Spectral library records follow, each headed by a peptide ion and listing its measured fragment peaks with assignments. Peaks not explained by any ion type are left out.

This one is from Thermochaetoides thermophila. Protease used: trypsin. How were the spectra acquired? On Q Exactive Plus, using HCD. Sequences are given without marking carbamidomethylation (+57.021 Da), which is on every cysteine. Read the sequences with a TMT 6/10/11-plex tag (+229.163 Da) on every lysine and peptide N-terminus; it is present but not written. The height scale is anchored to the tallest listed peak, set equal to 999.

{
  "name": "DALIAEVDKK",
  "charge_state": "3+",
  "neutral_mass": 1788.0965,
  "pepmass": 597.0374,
  "peaks": [[230.170, 634, "cleaved tag"], [345.196, 272, "b1"], [367.269, 999, "y2(2+)"], [376.275, 395, "y1"], [388.238, 91, "a2"], [416.233, 256, "b2"], [424.783, 72, "y3(2+)"], [474.317, 280, "y4(2+)"], [501.321, 63, "a3"], [529.317, 448, "b3"], [538.839, 81, "y5(2+)"], [574.358, 238, "y6(2+)"], [591.037, 159, "precursor-H2O(3+)"], [630.898, 239, "y7(2+)"], [642.402, 347, "b4"], [687.441, 194, "y8(2+)"], [707.421, 103, "b9(2+)"], [713.439, 215, "b5"], [722.960, 375, "y9(2+)"], [733.534, 100, "y2"], [842.482, 292, "b6"], [848.562, 121, "y3"], [941.548, 82, "b7"], [947.625, 68, "y4"], [1056.576, 437, "b8"], [1076.667, 61, "y5"], [1147.707, 118, "y6"]]
}
Probability correct: 0.99

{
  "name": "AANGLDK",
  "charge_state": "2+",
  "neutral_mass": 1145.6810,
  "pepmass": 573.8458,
  "peaks": [[230.170, 999, "cleaved tag"], [273.212, 205, "a1"], [301.206, 454, "b1"], [344.248, 80, "a2"], [372.244, 231, "b2"], [376.274, 835, "y1"], [486.287, 218, "b3"], [491.302, 163, "y2"], [543.306, 135, "b4"], [564.839, 135, "precursor-H2O(2+)"], [565.335, 489, "precursor-NH3(2+)"], [604.386, 79, "y3"], [628.397, 76, "a5"], [656.393, 135, "b5"], [661.407, 230, "y4"], [754.394, 41, "b6-NH3"], [758.421, 37, "y5-NH3"], [771.418, 735, "b6"], [775.449, 268, "y5"], [846.486, 422, "y6"]]
}
Probability correct: 0.99

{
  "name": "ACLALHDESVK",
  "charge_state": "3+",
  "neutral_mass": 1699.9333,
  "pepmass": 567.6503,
  "peaks": [[110.071, 836, "H immonium"], [230.170, 167, "cleaved tag"], [251.150, 32, "LH internal"], [253.093, 168, "HD internal"], [301.207, 33, "b1"], [366.176, 35, "LHD internal"], [376.275, 361, "y1"], [382.135, 29, "HDE internal"], [448.254, 129, "b6(2+)"], [461.236, 131, "b2"], [463.251, 42, "y6-H2O(2+)"], [472.255, 354, "y6(2+)"], [475.343, 193, "y2"], [505.767, 366, "b7(2+)"], [546.326, 49, "a3"], [561.650, 102, "precursor-H2O(3+)"], [562.375, 416, "y3"], [570.289, 156, "b8(2+)"], [574.321, 316, "b3"], [604.800, 106, "b9-H2O(2+)"], [613.804, 104, "b9(2+)"], [617.363, 76, "a4"], [645.358, 999, "b4"], [673.407, 88, "y4-H2O"], [691.418, 486, "y4"], [730.448, 101, "a5"], [758.443, 929, "b5"], [788.439, 42, "y5-H2O"], [806.445, 802, "y5"], [943.504, 147, "y6"]]
}
Probability correct: 0.99

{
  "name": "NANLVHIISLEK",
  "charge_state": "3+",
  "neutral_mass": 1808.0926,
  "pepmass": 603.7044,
  "peaks": [[110.071, 536, "H immonium"], [223.155, 67, "HI-CO internal"], [230.170, 86, "cleaved tag"], [237.134, 12, "VH internal"], [251.150, 58, "HI internal"], [344.212, 12, "b1"], [364.233, 17, "HII internal"], [376.275, 143, "y1"], [415.249, 18, "b2"], [439.755, 787, "b6(2+)"], [457.297, 11, "y6-H2O(2+)"], [487.307, 12, "y2-H2O"], [496.297, 172, "b7(2+)"], [505.317, 179, "y2"], [529.292, 173, "b3"], [534.834, 40, "y7(2+)"], [552.839, 46, "b8(2+)"], [587.350, 56, "b9-H2O(2+)"], [596.355, 33, "b9(2+)"], [597.700, 11, "precursor-H2O(3+)"], [614.381, 62, "a4"], [618.401, 149, "y3"], [642.376, 431, "b4"], [687.425, 20, "y4-H2O"], [705.433, 620, "y4"], [713.449, 61, "a5"], [724.419, 13, "b5-NH3"], [741.445, 999, "b5"], [800.506, 24, "y5-H2O"], [818.517, 666, "y5"], [850.509, 10, "a6"], [878.503, 70, "b6"], [931.602, 205, "y6"], [1068.660, 51, "y7"]]
}
Probability correct: 0.99

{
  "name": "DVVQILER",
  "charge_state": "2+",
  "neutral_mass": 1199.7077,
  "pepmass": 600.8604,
  "peaks": [[112.087, 60, "R-NH3 immonium"], [158.092, 59, "y1-NH3"], [175.118, 810, "y1"], [215.138, 32, "LE-CO internal"], [230.170, 331, "cleaved tag"], [243.133, 56, "LE internal"], [287.134, 143, "y2-NH3"], [304.161, 43, "y2"], [345.196, 350, "b1"], [400.217, 122, "y3-NH3"], [416.269, 104, "a2"], [417.244, 60, "y3"], [444.264, 269, "b2"], [530.326, 69, "y4"], [543.332, 395, "b3"], [591.855, 111, "precursor-H2O(2+)"], [641.364, 32, "y5-NH3"], [643.397, 55, "a4"], [658.386, 133, "y5"], [671.391, 999, "b4"], [756.483, 74, "a5"], [757.456, 237, "y6"], [784.475, 709, "b5"], [856.524, 509, "y7"], [897.559, 326, "b6"], [998.608, 37, "a7"], [1026.601, 312, "b7"]]
}
Probability correct: 0.99